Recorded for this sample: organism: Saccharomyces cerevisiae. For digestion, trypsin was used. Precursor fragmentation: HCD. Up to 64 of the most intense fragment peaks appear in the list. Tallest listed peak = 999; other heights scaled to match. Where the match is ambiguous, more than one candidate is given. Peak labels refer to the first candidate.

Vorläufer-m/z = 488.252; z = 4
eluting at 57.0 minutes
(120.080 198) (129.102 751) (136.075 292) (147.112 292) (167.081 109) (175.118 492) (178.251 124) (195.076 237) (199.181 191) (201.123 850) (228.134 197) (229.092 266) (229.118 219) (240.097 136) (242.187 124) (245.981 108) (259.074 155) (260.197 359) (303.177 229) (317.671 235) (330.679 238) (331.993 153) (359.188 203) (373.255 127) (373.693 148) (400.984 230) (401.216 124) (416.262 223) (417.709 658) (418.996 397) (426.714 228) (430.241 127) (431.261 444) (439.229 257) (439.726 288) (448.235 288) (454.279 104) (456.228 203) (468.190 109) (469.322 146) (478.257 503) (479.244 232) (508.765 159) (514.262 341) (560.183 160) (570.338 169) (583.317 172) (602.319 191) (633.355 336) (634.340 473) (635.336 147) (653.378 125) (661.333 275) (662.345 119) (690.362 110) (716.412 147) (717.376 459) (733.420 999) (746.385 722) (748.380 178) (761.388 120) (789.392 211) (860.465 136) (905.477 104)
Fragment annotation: 175.118 y1, 634.340 y5, 514.262 b4, 661.333 b5, 317.671 y5^2, 789.392 b6, 120.080 b2-NH3^2, 570.338 y5-CH4SO, 508.765 y9-NH3^2, 905.477 y8
Interpretation: VREEFQQQASLPSM(ox)KR (90%)
Modifications: oxidation on M14; Formula: C82H136N26O27S; Matched intensity: 16%; Measured neutral mass: 1948.979 Da; Residues whose order the peaks leave open: V1-E4, A9-L11, P12-K15